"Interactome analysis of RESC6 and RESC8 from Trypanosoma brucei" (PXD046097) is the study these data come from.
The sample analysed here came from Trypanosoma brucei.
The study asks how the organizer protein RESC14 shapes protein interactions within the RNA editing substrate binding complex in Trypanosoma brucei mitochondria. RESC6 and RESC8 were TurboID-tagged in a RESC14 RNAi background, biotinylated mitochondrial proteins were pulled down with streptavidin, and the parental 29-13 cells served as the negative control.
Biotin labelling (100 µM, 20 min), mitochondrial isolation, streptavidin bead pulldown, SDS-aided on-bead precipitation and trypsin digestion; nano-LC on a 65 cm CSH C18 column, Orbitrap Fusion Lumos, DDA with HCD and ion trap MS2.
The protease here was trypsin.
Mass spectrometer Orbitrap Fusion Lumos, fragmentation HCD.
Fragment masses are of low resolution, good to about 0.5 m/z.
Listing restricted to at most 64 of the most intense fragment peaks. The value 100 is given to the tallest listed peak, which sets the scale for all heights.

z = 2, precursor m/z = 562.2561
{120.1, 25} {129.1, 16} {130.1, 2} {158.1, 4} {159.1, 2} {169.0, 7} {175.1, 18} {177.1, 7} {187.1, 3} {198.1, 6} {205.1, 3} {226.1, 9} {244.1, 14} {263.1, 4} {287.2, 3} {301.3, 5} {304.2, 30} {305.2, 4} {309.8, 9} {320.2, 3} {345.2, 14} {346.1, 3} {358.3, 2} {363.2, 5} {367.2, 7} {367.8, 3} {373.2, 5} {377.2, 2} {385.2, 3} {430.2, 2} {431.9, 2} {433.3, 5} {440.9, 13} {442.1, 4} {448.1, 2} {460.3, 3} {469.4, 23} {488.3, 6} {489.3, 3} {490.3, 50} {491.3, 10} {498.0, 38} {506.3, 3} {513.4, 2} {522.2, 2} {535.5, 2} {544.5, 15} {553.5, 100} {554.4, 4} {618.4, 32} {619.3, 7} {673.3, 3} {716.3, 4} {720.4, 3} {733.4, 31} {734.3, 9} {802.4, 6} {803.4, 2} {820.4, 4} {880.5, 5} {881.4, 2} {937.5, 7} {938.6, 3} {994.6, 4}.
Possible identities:
- EGGFDKGEER [almost certain]
Calculated monoisotopic mass: 1122.4942 Da
Mass error: +3.1 ppm
Intensity explained: 79%
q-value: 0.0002
Taxon: Trypanosoma brucei
Precursor neutral mass: 1122.498 Da
Peaks accounted for:
y1 175.1
y2 304.2
y3 433.3
y4 490.3
y5 618.4
y5²⁺ 309.8
y6 733.4
y6²⁺ 367.2
y7 880.5
y7²⁺ 440.9
y8 937.5
y8²⁺ 469.4
y9 994.6
y9²⁺ 498.0
b2 187.1
b3 244.1
b5 506.3
b8 820.4
y1-NH3 158.1
y2-NH3 287.2
y6-NH3 716.3
b2-H2O 169.0
b3-H2O 226.1
b4-H2O 373.2
b7-H2O 673.3
b8-H2O 802.4
a4 363.2
precursor-H2O²⁺ 553.5
imm F 120.1
y4 isotope 491.3
y5 isotope 619.3
y6 isotope 734.3
y7 isotope 881.4
y8 isotope 938.6